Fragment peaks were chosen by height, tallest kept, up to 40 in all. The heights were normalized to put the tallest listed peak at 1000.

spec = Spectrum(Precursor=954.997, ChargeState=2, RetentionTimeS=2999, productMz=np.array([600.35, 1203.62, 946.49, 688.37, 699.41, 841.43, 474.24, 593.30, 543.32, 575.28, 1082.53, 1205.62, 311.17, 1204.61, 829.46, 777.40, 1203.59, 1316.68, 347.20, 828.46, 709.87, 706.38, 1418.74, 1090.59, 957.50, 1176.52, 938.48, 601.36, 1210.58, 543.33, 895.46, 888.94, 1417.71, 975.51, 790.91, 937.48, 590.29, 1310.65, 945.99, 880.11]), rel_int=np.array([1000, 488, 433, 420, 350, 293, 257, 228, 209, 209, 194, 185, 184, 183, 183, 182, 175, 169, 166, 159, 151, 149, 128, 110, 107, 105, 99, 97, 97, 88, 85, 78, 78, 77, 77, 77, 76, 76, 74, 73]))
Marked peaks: 347.20 y3+; 543.33 y5+; 600.35 y6+; 699.41 y7+; 828.46 y8+; 975.51 y9+; 1203.62 y11+; 1316.68 y12+; 790.91 y14++; 841.43 y15++; 593.30 b5+; 706.38 b6+; 1210.58 b10+; 957.50 y9-H2O+; 311.17 b3-H2O+; 474.24 b4-H2O+; 575.28 b5-H2O+; 688.37 b6-H2O+; 945.99 precursor-H2O++; 946.49 precursor-NH3++
Putative IDs:
1) NITYTINNFEVGPVATR (prob. 99%)
Modified residues: none; Explained intensity: 66%; Cleavages seen: 10 of 16; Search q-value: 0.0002; Protein: Branched-chain-amino-acid transaminase (NEF87_001447, A0ABY6HQJ4); Location: 315-331; Organism: Candidatus Lokiarchaeum; Residues the ladder does not order: N1-I2, Y4-T5, P13-V14, A15-R17

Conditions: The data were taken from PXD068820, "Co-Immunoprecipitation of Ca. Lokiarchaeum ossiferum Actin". Biological source: Candidatus Lokiarchaeum ossiferum. Recorded for this sample: material: formaldehyde-crosslinked cell lysate; treatment: IgG beads (control); extract: immunoprecipitation, on-bead digest. Enzymatic digestion was performed using trypsin. The measurements were made on timsTOF HT.